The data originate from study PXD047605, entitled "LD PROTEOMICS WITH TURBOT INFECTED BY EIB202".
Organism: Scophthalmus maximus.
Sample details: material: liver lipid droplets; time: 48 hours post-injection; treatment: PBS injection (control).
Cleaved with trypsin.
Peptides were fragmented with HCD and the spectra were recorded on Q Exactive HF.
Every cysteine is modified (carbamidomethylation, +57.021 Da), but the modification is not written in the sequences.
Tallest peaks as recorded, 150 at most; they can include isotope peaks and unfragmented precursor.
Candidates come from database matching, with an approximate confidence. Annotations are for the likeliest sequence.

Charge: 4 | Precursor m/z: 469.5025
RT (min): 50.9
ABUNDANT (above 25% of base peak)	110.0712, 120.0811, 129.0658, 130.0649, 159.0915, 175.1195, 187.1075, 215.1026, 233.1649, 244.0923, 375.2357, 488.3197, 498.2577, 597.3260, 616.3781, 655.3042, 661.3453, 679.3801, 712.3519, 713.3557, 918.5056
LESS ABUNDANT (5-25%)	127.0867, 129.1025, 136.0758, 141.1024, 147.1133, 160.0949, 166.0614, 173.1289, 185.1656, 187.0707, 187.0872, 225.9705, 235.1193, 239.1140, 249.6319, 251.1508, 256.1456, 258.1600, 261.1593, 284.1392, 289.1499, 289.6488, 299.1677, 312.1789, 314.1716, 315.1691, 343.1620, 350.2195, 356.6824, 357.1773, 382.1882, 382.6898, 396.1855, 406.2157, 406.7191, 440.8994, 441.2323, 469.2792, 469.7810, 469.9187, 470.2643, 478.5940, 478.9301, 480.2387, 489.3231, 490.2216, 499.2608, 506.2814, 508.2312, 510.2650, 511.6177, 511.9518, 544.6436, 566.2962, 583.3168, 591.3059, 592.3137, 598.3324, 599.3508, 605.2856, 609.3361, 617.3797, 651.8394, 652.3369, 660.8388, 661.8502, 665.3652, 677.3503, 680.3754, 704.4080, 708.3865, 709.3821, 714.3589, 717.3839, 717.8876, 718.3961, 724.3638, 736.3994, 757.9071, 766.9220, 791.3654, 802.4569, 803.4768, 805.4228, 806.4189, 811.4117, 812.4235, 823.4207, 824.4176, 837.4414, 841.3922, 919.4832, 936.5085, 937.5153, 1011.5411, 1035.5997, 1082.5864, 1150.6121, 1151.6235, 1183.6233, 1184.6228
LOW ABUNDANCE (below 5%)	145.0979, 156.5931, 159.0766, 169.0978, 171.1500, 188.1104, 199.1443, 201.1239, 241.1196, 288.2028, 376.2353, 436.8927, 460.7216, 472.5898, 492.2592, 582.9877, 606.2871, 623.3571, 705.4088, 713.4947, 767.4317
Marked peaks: 110.0712 immonium H, 129.0658 b2, 156.5931 y2(2+), 159.0766 int. AS, 159.0915 immonium W, 160.0949 immonium W isotope, 171.1500 int. VV-CO, 173.1289 int. SL-CO, 175.1195 y1, 187.0707 int. AD, 187.1075 int. DV-CO, 188.1104 int. DV-CO isotope, 199.1443 int. VV, 201.1239 int. SL, 215.1026 int. DV, 239.1140 int. HT, 241.1196 y3-NH3(2+), 244.0923 b3, 249.6319 y3(2+), 251.1508 int. IH, 299.1677 y4(2+), 312.1789 y2, 314.1716 int. DVV, 315.1691 a4, 343.1620 b4, 350.2195 int. VIH, 356.6824 y5(2+), 406.2157 y6(2+), 406.7191 y6(2+) isotope, 440.8994 y11(3+), 441.2323 y11(3+) isotope, 478.5940 y12(3+), 478.9301 y12(3+) isotope, 498.2577 y3, 499.2608 y3 isotope, 511.6177 y13(3+), 511.9518 y13(3+) isotope, 544.6436 y14(3+), 582.9877 y15(3+), 583.3168 y10-H2O(2+), 597.3260 y4, 598.3324 y4 isotope, 651.8394 y11-H2O(2+), 652.3369 y11-H2O(2+) isotope, 660.8388 y11(2+), 661.3453 y11(2+) isotope, 661.8502 y11(2+) 2nd isotope, 708.3865 y12-H2O(2+), 712.3519 y5, 713.3557 y5 isotope, 714.3589 y5 2nd isotope, 717.3839 y12(2+), 717.8876 y12(2+) isotope, 757.9071 y13-H2O(2+), 766.9220 y13(2+), 1011.5411 y8, 1082.5864 y9, 1183.6233 y10, 1184.6228 y10 isotope
Peptide call: GADVVIHTASLVDVWHR
Match confidence: very high, 99%
PTMs: none
Error: +0.5 ppm
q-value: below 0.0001
Measured neutral mass: 1873.981 Da